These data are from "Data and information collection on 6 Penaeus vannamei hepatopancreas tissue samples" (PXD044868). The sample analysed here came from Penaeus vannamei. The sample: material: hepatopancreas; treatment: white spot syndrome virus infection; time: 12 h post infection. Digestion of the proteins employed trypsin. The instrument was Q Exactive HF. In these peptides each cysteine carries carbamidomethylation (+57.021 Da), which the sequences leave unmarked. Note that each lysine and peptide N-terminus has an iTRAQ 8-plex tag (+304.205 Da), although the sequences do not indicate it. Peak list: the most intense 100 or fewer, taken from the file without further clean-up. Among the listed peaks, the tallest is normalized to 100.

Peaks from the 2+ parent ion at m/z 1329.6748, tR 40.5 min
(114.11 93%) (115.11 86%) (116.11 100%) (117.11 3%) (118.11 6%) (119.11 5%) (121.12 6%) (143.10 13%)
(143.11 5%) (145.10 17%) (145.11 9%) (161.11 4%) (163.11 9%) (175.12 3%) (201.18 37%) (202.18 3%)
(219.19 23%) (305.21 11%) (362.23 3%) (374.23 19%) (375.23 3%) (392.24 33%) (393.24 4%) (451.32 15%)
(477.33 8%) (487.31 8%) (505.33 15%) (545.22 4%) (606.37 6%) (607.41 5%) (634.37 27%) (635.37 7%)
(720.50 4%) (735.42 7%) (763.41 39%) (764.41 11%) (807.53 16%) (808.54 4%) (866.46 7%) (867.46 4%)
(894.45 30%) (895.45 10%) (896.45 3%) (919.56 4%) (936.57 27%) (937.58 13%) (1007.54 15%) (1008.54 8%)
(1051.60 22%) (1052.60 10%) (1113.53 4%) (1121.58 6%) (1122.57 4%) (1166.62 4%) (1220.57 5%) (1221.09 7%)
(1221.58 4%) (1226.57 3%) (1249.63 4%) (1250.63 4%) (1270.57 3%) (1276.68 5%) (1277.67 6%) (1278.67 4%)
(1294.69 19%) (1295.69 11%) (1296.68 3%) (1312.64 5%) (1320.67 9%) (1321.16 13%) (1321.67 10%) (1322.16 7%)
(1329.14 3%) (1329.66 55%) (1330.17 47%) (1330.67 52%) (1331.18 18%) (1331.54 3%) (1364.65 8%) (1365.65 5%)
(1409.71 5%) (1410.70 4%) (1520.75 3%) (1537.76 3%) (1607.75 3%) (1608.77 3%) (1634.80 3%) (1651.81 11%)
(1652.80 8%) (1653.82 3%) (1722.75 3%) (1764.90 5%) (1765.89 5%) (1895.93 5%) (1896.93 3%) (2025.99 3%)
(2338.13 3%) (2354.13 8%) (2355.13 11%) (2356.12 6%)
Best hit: SLEEMINQDQDDESLRK (99%)
Formula: C96[13C]14H184N30[15N]2O41S
Calculated monoisotopic mass: 2657.3428 Da
Mass error: -2.9 ppm
Backbone bonds with an ion: 16 of 16
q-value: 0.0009
Source protein: Rho GDP-dissociation inhibitor 3 (C7M84_014845, A0A3R7NUJ0)
Location: 35-51
Neutral mass: 2657.335 Da
Peak labels: 116.11: reporter, 114.11: reporter, 115.11: reporter, 763.41: b4, 392.24: b1, 894.45: b5, 634.37: b3, 936.57: y5, 1051.60: y6, 1294.69: y8, 807.53: y4, 451.32: y1, 505.33: b2, 1007.54: b6, 937.58: y5 M+1, 764.41: b4 M+1, 1651.81: y11, 1295.69: y8 M+1, 1052.60: y6 M+1, 895.45: b5 M+1, 1320.67: precursor-H2O²⁺, 1364.65: b9, 477.33: a2, 1652.80: y11 M+1, 487.31: b2-H2O, 1008.54: b6 M+1, 635.37: b3 M+1, 735.42: a4, 866.46: a5, 121.12: reporter, 606.37: a3, 1121.58: b7, 118.11: reporter, 1277.67: y8-NH3, 1365.65: b9 M+1, 1764.90: y12, 1409.71: y9, 607.41: y2, 1895.93: y13, 1276.68: y8-H2O, 119.11: reporter, 1166.62: y7, 1249.63: b8, 808.54: y4 M+1, 720.50: y3, 393.24: b1 M+1, 1122.57: b7 M+1, 1250.63: b8 M+1, 919.56: y5-NH3, 867.46: a5 M+1, 1278.67: y8-NH3 M+1, 1520.75: y10-NH3, 1722.75: b12, 117.11: reporter, 1896.93: y13 M+1, 896.45: b5 M+2, 1607.75: b11, 1537.76: y10, 1653.82: y11 M+2, 1634.80: y11-NH3